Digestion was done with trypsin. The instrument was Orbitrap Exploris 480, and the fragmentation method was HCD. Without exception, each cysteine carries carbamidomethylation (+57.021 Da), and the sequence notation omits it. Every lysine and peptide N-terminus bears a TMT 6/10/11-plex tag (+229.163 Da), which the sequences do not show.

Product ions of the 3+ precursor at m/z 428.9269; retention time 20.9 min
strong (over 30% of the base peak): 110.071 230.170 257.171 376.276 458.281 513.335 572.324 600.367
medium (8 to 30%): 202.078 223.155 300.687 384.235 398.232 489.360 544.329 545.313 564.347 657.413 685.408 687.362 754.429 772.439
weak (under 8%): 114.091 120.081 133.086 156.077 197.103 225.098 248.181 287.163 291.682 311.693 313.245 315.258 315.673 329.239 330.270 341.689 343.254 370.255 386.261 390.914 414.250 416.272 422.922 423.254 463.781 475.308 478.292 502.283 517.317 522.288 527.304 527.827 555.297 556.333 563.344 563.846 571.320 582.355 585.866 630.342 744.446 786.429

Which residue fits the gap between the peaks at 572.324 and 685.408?
Gap of 113.084 observed, consistent with residue mass 113.084 for leucine or isoleucine (L/I).

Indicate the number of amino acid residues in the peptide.
A total of 7 residues.

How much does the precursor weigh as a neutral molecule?
(m/z − 1.00728) × 3 = 1283.759 Da.

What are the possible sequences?
#1 LDNISHK (99%)

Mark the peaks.
376.276 y1; 513.335 y2; 257.171 y2 2+; 600.367 y3; 300.687 y3 2+; 414.250 y5 2+; 343.254 b1; 458.281 b2; 572.324 b3; 685.408 b4; 772.439 b5; 582.355 y3-H2O; 291.682 y3-H2O 2+; 555.297 b3-NH3; 754.429 b5-H2O; 315.258 a1; 544.329 a3; 657.413 a4; 744.446 a5; 422.922 prec-H2O 3+; 423.254 prec-NH3 3+; 197.103 internal SH-CO; 225.098 internal SH; 110.071 imm(H); 230.170 intact tag

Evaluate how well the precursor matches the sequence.
The expected m/z is 428.9274, making the error -1.1 ppm.

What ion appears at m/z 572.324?
The ion b3 accounts for m/z 572.324: the first 3 residues (LDN), charge 1+.

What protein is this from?
3-deoxy-8-phosphooctulonate synthase (EG352_03935, A0AAD0YUP7, Chryseobacterium indologenes), residues 5 to 11 (other genes whose proteins hold it: 1).